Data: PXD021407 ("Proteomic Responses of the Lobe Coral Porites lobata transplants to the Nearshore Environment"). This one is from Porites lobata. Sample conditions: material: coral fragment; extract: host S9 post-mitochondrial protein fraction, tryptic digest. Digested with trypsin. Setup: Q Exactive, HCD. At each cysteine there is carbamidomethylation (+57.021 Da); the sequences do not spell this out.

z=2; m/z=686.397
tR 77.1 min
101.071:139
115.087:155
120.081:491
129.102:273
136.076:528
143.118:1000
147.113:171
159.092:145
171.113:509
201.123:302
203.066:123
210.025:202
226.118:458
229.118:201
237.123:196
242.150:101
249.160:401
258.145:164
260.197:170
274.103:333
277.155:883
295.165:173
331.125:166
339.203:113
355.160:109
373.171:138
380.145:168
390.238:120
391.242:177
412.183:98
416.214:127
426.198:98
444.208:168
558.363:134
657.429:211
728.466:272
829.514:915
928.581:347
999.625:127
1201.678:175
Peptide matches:
  GISDAVTAVNAILK (99%)
Theoretical neutral mass: 1370.7769 Da
Intensity explained: 54%
Bonds covered: 10 of 13
Species: Porites lobata
Fragment assignments: {"147.113": "y1", "260.197": "y2", "558.363": "y5", "657.429": "y6", "728.466": "y7", "829.514": "y8", "928.581": "y9", "999.625": "y10", "1201.678": "y12", "171.113": "b2", "258.145": "b3", "373.171": "b4", "444.208": "b5", "129.102": "y1-H2O", "355.160": "b4-H2O", "426.198": "b5-H2O", "143.118": "a2", "416.214": "a5", "201.123": "int IS", "203.066": "int SD", "274.103": "int SDA"}